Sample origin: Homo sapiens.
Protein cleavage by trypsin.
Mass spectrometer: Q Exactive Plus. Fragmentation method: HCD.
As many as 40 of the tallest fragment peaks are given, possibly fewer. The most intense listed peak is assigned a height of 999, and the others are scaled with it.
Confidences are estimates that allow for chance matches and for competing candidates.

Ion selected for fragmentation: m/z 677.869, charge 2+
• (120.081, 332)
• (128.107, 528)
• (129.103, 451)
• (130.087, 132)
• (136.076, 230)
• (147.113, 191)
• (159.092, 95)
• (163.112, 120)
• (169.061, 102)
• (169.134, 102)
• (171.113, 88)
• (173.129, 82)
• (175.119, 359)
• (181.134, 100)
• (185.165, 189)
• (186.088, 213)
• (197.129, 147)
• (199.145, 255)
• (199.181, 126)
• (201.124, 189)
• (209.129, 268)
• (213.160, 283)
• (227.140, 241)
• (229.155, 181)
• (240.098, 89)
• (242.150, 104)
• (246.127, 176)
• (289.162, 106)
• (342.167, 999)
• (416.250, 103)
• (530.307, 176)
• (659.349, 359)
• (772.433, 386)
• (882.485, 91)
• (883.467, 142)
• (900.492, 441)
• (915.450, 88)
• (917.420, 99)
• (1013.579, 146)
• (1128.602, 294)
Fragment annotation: 128.107 a1; 175.119 y1; 199.145 a2; 209.129 b2-H2O; 227.140 b2; 242.150 internal-IQ; 289.162 y2; 342.167 b3; 530.307 y4; 659.349 y5; 772.433 y6; 882.485 y7-H2O; 883.467 y7-NH3; 900.492 y7; 1013.579 y8; 1128.602 y9
Possible sequences:
1. [Acetyl]-LADIQIEQLNR, probability 85%
2. something unlisted, probability 15%
Mods: acetylation on the N-terminus | Backbone bonds with an ion: 8 of 10 | Source protein: Prefoldin subunit 1 (PFDN1, O60925) | Position in protein: 29-39 | Measured neutral mass: 1353.723 Da